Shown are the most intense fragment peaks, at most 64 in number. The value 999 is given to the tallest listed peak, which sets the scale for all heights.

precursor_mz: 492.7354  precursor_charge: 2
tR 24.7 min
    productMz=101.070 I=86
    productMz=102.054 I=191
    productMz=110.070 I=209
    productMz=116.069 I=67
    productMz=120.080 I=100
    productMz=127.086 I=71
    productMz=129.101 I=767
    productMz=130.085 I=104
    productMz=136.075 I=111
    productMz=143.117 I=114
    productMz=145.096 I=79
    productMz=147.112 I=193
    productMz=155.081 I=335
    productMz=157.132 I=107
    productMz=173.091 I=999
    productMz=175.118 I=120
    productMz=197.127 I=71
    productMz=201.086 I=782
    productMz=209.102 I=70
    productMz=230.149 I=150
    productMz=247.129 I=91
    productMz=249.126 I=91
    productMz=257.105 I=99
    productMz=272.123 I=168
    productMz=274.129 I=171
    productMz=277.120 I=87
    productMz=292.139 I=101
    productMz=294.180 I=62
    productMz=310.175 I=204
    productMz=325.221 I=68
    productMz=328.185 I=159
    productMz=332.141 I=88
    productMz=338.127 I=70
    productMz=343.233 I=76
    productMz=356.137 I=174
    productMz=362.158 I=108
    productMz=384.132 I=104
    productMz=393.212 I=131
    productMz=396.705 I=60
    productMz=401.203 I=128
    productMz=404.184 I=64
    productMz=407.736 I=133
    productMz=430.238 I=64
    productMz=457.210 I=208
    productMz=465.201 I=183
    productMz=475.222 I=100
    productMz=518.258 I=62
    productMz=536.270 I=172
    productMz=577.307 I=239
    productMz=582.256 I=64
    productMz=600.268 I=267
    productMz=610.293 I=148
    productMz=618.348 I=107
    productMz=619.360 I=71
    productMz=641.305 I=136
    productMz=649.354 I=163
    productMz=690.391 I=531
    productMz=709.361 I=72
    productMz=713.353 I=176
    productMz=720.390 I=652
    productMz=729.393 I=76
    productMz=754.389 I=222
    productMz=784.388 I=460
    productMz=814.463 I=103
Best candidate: AEALE(me)M(ox)YK
Match confidence: 0.90
Modified residues: methylation on E5 and oxidation on M6 | Elemental formula: C43H69N9O15S | Monoisotopic mass: 983.4634 Da | Precursor error: -7.2 ppm | Share of listed intensity explained: 54% | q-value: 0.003 | Source protein: Threonine--tRNA ligase (thrS, A5FP01) | Taxon: Flavobacterium johnsoniae | Observed mass: 983.456 Da | Residues whose order the peaks leave open: A1-E2
Labelled peaks: y_1 at 147.112 | y_2 at 310.175 | y_3 at 457.210 | y_4 at 600.268 | y_5 at 713.353 | y_6 at 784.388 | b_2 at 201.086 | b_3 at 272.123 | y_1-H2O at 129.101 | y_1-NH3 at 130.085 | y_3-CH4SO at 393.212 | y_4-CH4SO at 536.270 | y_4-H2O at 582.256 | y_5-CH4SO at 649.354 | y_6-CH4SO at 720.390 | a_2 at 173.091 | ALE(me) internal at 328.185 | LE(me)M(ox) internal at 404.184 | ALE(me)M(ox) internal at 475.222 | imm(E) at 102.054 | imm(Y) at 136.075

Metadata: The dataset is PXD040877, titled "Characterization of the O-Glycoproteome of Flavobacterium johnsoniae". Sampled organism(s): Flavobacterium johnsoniae UW101. Sample conditions: strain: UW101; material: soluble fraction; extract: SDS-PAGE gel bands, trypsin digest. The peptides come from proteins digested with trypsin. These spectra were measured on Orbitrap Fusion Lumos.